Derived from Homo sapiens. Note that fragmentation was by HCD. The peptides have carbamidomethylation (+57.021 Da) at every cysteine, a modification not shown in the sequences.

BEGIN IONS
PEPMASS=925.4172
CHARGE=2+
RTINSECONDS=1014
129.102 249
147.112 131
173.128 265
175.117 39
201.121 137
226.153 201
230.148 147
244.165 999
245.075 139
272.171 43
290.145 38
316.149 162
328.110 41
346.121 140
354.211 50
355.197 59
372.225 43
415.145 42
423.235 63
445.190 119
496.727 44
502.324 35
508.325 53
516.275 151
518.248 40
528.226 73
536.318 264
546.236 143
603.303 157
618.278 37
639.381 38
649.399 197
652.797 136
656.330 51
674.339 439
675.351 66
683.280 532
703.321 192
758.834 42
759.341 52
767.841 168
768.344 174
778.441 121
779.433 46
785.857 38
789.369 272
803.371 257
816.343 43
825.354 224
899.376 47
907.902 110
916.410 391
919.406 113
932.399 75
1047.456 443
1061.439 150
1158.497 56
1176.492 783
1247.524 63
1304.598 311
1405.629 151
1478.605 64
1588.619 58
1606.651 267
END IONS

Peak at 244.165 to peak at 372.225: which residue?
Gap 128.060: glutamine (Q), residue mass 128.059.

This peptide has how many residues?
The peptide is 17 residues long.

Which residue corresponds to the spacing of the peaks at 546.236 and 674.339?
They sit 128.103 apart, and that matches lysine (K) (residue mass 128.095).

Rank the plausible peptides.
SLDETKEEEDASGSQPK (confident, 99%)

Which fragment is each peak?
[(147.112, "y1 +K"), (244.165, "y2 +P"), (372.225, "y3 +Q"), (516.275, "y5 +GS"), (603.303, "y6 +S"), (789.369, "y8 +DA"), (1047.456, "y10 +EE"), (1304.598, "y12 +KE"), (652.797, "y12^2"), (1405.629, "y13 +T"), (703.321, "y13^2"), (767.841, "y14^2 +E"), (825.354, "y15^2 +D"), (201.121, "b2 +SL"), (316.149, "b3 +D"), (445.190, "b4 +E"), (546.236, "b5 +T"), (674.339, "b6 +K"), (803.371, "b7 +E"), (1176.492, "b10 +EED"), (1247.524, "b11 +A"), (1478.605, "b14 +SGS"), (1606.651, "b15 +Q"), (129.102, "y1-H2O"), (226.153, "y2-H2O"), (354.211, "y3-H2O"), (355.197, "y3-NH3"), (1158.497, "y11-H2O"), (758.834, "y14-H2O^2"), (759.341, "y14-NH3^2"), (816.343, "y15-H2O^2"), (528.226, "b5-H2O"), (656.330, "b6-H2O"), (173.128, "a2"), (916.410, "precursor-H2O^2"), (230.148, "internal TK"), (245.075, "internal DE"), (328.110, "internal DET-H2O"), (346.121, "internal DET"), (768.344, "y14^2 M+1")]